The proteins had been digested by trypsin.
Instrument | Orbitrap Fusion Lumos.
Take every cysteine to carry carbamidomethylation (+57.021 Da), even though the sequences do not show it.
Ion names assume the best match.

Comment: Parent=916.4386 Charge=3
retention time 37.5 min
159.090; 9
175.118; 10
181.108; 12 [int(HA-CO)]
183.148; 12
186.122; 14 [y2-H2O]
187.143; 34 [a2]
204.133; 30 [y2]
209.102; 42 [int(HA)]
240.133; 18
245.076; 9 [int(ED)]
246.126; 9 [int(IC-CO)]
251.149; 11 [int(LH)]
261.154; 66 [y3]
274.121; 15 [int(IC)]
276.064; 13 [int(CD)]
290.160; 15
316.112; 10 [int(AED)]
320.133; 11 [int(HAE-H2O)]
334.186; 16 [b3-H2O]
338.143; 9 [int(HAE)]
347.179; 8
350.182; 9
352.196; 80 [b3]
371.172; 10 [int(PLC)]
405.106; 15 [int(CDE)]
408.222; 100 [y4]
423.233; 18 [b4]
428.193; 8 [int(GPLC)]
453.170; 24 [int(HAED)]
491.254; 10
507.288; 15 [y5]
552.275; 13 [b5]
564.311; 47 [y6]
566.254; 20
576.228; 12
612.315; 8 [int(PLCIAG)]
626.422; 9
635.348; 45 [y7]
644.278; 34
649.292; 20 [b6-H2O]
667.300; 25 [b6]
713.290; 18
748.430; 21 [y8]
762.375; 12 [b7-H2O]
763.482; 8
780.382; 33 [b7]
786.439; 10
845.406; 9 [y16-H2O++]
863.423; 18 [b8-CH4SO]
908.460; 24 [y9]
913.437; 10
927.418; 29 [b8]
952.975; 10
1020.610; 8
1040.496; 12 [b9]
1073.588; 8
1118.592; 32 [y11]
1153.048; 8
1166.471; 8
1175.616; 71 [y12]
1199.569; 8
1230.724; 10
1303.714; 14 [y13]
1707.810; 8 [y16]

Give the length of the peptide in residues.
It contains 25 residues.

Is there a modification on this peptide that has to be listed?
The answer is yes: oxidation on M8.

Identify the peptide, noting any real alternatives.
TLHAEDLM(ox)ICDEKGPLCIAGVFGGK 0.99